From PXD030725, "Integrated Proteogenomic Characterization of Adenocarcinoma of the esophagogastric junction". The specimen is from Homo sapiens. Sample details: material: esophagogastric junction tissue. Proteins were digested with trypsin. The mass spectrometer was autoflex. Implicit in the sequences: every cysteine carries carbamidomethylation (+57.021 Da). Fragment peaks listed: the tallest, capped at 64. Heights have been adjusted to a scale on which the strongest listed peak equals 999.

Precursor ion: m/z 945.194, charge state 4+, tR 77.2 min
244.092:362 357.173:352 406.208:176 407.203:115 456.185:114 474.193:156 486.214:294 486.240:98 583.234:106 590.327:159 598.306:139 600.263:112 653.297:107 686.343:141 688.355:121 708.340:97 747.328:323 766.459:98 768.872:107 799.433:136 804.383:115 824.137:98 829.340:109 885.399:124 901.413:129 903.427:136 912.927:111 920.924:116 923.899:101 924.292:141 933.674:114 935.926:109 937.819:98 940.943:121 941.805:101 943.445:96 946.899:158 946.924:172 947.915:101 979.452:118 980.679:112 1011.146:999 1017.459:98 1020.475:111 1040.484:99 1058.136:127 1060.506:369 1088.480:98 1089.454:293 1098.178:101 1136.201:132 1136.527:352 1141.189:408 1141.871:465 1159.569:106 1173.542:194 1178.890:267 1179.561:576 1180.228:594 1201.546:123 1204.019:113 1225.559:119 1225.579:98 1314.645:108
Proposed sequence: NELENFPLNTIQHCQAVMHSCSYDSVLALVCK
Confidence: probable, 90%
Molecular formula: C161H253N45O52S4
Explained intensity: 36%
Organism: Homo sapiens
Measured neutral mass: 3776.747 Da
Order not fixed by the main ion series: N1-E2, P7-V17, M18-L27, A28-L29, V30-K32
Explained peaks: 244.092 is b2 | 357.173 is b3 | 406.208 is y3 | 486.214 is b4 | 583.234 is b5-NH3 | 590.327 is y5 | 600.263 is b5 | 747.328 is b6 | 885.399 is y15++ | 940.943 is precursor-NH3++++ | 946.924 is b16-NH3++ | 1011.146 is y26+++ | 1098.178 is y28+++ | 1141.189 is y29+++ | 1173.542 is b20-H2O++ | 1178.890 is y30+++